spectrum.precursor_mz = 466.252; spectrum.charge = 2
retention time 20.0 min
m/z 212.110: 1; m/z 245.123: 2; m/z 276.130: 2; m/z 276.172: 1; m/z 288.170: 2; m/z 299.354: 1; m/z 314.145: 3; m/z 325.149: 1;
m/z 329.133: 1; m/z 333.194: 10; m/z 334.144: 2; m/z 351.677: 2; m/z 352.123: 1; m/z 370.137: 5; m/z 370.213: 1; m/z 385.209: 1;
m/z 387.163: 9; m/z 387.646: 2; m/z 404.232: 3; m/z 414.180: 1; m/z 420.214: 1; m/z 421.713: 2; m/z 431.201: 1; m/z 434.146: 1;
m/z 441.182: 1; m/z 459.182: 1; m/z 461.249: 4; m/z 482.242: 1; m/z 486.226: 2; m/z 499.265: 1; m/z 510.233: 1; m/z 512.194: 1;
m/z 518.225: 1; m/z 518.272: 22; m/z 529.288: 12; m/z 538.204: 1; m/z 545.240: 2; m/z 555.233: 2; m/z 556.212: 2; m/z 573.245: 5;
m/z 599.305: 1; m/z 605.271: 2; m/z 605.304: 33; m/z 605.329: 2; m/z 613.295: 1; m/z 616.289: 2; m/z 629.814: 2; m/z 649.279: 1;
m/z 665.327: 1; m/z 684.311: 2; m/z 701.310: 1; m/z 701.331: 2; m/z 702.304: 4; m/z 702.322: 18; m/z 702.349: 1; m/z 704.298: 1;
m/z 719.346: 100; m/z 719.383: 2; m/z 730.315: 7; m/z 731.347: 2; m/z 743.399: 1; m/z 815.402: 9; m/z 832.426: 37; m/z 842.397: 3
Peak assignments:
* 333.194 = y2 +WK
* 404.232 = y3 +A
* 461.249 = y4 +G
* 518.272 = y5 +G
* 605.304 = y6 +S
* 719.346 = y7 +N
* 832.426 = y8 +L
* 599.305 = b7
* 701.331 = y7-H2O
* 702.322 = y7-NH3
* 815.402 = y8-NH3
Peptide call: VLNSGGAWK - confident, 99%
Modified residues: none; Chemical formula: C42H66N12O12; Explained intensity: 68%; Bond coverage: 7 of 8; Protein: Organic solvent resistance transport system Ttg2D protein (CCNA_03807, A0A0H3CD94); Residues: 167-175; Protein's organism: Caulobacter vibrioides

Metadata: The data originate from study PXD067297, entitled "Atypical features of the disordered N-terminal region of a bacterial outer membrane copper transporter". Sample origin: Caulobacter vibrioides NA1000. Sample conditions: strain: NA1000; medium: PYE. The proteins were cleaved with trypsin. These spectra were measured on timsTOF Pro.